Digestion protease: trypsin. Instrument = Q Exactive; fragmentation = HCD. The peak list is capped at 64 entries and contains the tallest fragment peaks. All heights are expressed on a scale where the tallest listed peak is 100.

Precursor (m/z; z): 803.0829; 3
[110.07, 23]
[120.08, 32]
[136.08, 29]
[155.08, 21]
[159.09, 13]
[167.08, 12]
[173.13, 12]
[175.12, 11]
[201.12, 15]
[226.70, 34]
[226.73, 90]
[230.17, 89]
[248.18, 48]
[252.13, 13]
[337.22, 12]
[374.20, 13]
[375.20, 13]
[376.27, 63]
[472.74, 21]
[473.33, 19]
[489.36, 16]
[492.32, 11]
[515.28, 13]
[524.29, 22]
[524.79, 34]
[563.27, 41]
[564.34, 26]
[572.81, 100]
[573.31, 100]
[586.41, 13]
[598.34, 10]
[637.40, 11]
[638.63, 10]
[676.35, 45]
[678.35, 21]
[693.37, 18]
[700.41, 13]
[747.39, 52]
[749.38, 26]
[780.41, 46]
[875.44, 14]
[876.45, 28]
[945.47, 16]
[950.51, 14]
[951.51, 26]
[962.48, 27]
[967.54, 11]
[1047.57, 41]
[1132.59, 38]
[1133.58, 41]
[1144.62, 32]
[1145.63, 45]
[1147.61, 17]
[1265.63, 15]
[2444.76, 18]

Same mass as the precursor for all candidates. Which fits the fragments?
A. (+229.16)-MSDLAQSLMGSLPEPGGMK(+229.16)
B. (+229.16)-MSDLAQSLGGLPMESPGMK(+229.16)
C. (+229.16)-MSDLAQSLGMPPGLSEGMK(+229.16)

Option: C; peptide: (+229.16)-MSDLAQSLGMPPGLSEGMK(+229.16).

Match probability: 0.99
What each peak is:
ion	m/z
intact tag	230.17
internal PPG	252.13
y1	376.27
y8-H2O 2+	515.28
y8 2+	524.29
b3	563.27
y3	564.34
y9 2+	572.81
y9 2+ iso1	573.31
b4	676.35
y4	693.37
b5	747.39
y5	780.41
b6	875.44
y6-NH3	876.45
y7	950.51
b7	962.48
y8	1047.57
b9	1132.59
b9 iso1	1133.58
y9	1144.62
y9 iso1	1145.63